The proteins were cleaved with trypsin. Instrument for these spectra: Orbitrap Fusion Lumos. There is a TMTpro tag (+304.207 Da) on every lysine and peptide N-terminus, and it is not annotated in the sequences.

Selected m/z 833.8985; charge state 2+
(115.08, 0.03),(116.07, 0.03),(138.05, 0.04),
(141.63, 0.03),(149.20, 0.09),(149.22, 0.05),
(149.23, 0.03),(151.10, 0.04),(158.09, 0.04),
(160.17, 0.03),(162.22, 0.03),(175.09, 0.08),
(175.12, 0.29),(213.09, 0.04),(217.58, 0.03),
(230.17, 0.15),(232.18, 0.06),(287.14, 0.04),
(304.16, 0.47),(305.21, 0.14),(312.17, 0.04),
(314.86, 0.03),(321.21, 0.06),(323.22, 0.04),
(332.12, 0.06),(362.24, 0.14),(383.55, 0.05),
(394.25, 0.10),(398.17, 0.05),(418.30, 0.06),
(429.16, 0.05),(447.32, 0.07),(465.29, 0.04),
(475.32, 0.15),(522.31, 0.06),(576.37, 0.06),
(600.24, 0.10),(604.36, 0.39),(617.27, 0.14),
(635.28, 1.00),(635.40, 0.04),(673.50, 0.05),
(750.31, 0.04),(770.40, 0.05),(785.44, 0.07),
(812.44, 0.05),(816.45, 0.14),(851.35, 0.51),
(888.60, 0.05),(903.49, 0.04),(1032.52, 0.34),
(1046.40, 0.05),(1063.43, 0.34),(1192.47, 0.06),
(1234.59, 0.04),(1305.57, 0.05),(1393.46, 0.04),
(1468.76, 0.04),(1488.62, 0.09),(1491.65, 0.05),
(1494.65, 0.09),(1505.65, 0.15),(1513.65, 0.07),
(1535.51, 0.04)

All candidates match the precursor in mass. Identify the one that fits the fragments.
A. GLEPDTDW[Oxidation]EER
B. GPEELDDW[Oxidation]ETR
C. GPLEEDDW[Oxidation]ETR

GLEPDTDW[Oxidation]EER, choice A.

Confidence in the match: very likely, 90%
Peak assignments:
* 158.09 = y(1)-NH3
* 175.12 = y(1)
* 213.09 = internal PD
* 287.14 = y(2)-NH3
* 304.16 = y(2)
* 305.21 = whole tag
* 332.12 = internal W[Oxidation]E
* 362.24 = b(1)
* 429.16 = internal PDTD
* 447.32 = a(2)
* 475.32 = b(2)
* 576.37 = a(3)
* 604.36 = b(3)
* 617.27 = y(4)-H2O
* 635.28 = y(4)
* 750.31 = y(5)
* 816.45 = b(5)
* 851.35 = y(6)
* 1032.52 = b(7)
* 1046.40 = y(8)-NH3
* 1063.43 = y(8)
* 1192.47 = y(9)
* 1234.59 = b(8)
* 1305.57 = y(10)